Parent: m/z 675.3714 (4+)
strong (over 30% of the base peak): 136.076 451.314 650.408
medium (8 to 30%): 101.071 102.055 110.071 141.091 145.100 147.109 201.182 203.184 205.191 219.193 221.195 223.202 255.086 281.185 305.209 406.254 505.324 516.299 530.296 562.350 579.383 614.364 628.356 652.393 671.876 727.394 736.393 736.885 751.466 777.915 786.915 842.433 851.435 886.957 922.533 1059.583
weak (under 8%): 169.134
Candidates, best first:
* [+304.2054]-TVFVGNHPVSETEAYIAQK[+304.2054] (99%)
Calculated monoisotopic mass: 2697.4587 Da; Explained intensity: 74%; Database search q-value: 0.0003; Precursor neutral mass: 2697.456 Da; Order not fixed by the main ion series: G5-N6, P8-V9, Y15-I16
Assigned peaks:
  101.071 imm. Q
  102.055 imm. E
  110.071 imm. H
  136.076 imm. Y
  305.209 tag ion
  406.254 b1
  451.314 y1
  505.324 b2
  530.296 b7^2+
  562.350 y2-17
  579.383 y2
  628.356 b9^2+
  650.408 y3
  652.393 b3
  671.876 b10^2+
  727.394 b11-18^2+
  736.393 b11^2+
  751.466 b4
  777.915 b12-18^2+
  786.915 b12^2+
  842.433 b13-18^2+
  851.435 b13^2+
  886.957 b14^2+
  922.533 b6
  1059.583 b7

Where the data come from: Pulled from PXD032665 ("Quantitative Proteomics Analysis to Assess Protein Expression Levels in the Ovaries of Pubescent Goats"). The sample originates from Capra hircus. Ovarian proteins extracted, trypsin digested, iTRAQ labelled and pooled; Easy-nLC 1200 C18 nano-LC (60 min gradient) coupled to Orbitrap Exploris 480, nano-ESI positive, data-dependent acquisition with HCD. Sample conditions: strain: Anhui white goat; material: ovary; itraq mix: prepubertal and pubertal ovaries. The peptides come from proteins digested with trypsin.